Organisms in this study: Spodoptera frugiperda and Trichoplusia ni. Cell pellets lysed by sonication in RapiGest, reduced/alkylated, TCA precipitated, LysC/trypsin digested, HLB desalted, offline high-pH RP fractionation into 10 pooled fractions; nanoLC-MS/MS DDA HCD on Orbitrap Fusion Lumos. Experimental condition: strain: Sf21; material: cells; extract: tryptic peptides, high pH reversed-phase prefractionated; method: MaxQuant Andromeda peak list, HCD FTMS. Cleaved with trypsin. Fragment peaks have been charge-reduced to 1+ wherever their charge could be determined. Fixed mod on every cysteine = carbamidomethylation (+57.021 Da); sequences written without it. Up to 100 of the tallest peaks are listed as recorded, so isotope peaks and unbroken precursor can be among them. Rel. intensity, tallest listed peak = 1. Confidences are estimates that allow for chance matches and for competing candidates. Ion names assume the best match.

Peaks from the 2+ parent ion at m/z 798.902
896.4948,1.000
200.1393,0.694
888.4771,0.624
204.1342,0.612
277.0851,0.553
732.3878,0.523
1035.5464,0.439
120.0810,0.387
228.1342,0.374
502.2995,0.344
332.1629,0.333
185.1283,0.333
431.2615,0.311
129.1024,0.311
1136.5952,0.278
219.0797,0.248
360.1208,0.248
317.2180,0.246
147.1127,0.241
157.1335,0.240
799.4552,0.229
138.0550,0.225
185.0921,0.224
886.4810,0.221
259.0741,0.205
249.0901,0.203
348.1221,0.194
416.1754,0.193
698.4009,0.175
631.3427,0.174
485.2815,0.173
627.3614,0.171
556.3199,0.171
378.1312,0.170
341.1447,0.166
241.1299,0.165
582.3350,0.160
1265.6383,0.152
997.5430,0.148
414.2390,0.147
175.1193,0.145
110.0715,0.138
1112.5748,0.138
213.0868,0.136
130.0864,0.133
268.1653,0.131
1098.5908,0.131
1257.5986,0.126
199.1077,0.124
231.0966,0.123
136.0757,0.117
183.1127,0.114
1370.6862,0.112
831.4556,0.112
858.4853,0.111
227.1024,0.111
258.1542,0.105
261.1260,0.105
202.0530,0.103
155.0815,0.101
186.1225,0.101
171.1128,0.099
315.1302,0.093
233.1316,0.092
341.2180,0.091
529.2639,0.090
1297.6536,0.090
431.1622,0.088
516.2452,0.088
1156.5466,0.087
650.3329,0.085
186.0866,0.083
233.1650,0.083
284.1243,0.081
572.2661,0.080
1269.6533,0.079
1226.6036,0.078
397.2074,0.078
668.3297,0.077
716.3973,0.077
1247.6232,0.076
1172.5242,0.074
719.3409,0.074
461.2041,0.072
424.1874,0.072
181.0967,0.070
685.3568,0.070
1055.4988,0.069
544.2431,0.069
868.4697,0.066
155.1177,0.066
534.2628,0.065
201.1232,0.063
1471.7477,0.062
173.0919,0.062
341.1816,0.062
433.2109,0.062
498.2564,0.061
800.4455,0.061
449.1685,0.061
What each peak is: immonium F = 120.0810, y1-H2O = 129.1024, y1-NH3 = 130.0864, y1 = 147.1127, a2 = 157.1335, b2 = 185.1283, y2-H2O = 186.1225, y2 = 204.1342, b3-CH4SO = 268.1653, int(EAN) = 315.1302, y3 = 317.2180, b3 = 332.1629, int(AM(ox)E) = 348.1221, int(M(ox)ET-H2O) = 360.1208, int(M(ox)ET) = 378.1312, b4-CH4SO = 397.2074, y4-NH3 = 414.2390, int(TEAN) = 416.1754, y4 = 431.2615, a4 = 433.2109, int(AM(ox)ET) = 449.1685, b4 = 461.2041, b5-CH4SO = 498.2564, y5 = 502.2995, b5-H2O = 544.2431, y6 = 631.3427, y7 = 732.3878, y8 = 831.4556, y9 = 888.4771, y10 = 1035.5464, y11 = 1136.5952, y12-H2O = 1247.6232, y12 = 1265.6383
Ranking:
1. LAM(ox)ETFGVTEANIGK [very high]
PTMs: oxidation on M3
Elemental formula: C69H113N17O24S
Intensity explained: 43%
Source protein: Eukaryotic translation initiation factor 3 subunit J (LOC118266181, A0A9R0EV97)
Position in protein: 113-127
Organism: Spodoptera frugiperda
Residues whose order the peaks leave open: L1-A2